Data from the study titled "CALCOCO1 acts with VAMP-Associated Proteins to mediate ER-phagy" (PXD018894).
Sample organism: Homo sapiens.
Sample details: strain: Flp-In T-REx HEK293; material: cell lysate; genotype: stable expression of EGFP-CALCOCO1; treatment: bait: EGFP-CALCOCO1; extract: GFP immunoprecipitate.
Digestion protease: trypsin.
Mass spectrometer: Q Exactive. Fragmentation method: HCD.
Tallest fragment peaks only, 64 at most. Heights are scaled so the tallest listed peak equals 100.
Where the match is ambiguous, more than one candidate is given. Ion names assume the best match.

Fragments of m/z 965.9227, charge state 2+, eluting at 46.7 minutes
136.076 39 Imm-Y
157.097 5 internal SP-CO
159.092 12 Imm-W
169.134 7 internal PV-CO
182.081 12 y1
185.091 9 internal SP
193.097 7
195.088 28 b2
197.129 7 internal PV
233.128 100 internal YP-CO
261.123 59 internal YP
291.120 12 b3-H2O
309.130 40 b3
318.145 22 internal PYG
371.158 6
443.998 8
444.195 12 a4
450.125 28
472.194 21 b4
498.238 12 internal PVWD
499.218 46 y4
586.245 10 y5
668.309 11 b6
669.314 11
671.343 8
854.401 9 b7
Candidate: GHNYPVWDTQFSPYGY
Assignment confidence: near certain
Other candidates: -
Backbone bonds with an ion: 8 of 15
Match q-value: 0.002
Source protein: Transcription initiation factor TFIID subunit 5 (TAF5, Q15542)
Cleavage: one end was not made by the enzyme